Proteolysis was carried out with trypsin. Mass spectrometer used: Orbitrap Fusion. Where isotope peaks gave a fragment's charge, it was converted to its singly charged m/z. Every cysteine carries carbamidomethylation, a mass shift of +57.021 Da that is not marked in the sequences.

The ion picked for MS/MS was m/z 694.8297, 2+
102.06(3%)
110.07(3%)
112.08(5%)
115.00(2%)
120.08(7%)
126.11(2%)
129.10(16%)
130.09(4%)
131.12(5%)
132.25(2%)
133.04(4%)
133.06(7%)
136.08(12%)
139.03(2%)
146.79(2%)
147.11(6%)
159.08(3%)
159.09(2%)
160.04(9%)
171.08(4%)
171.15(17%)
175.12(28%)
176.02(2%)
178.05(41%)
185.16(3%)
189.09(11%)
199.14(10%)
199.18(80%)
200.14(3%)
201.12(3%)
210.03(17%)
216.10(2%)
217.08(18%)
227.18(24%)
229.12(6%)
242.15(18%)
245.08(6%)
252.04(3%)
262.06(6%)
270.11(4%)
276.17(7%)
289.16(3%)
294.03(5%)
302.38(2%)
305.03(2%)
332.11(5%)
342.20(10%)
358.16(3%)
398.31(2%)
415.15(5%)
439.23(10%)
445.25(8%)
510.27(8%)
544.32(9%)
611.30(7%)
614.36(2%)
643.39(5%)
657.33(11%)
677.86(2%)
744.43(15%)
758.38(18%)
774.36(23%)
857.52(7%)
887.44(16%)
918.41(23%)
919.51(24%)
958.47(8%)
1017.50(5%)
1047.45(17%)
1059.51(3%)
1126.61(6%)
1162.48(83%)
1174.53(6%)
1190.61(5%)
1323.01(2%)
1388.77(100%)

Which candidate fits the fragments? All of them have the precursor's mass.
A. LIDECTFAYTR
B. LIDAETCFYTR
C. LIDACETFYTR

A, that is, LIDECTFAYTR. Matched ions (b and y): 11 for A, 7 for B and 7 for C.

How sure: near certain
Ions assigned: 1162.48 y9, 199.18 a2, 175.12 y1, 227.18 b2, 918.41 y7, 758.38 y6, 1047.45 y8, 136.08 immonium Y, 657.33 y5, 439.23 y3, 342.20 b3, 510.27 y4, 276.17 y2, 120.08 immonium F, 133.04 immonium C(cam), 102.06 immonium E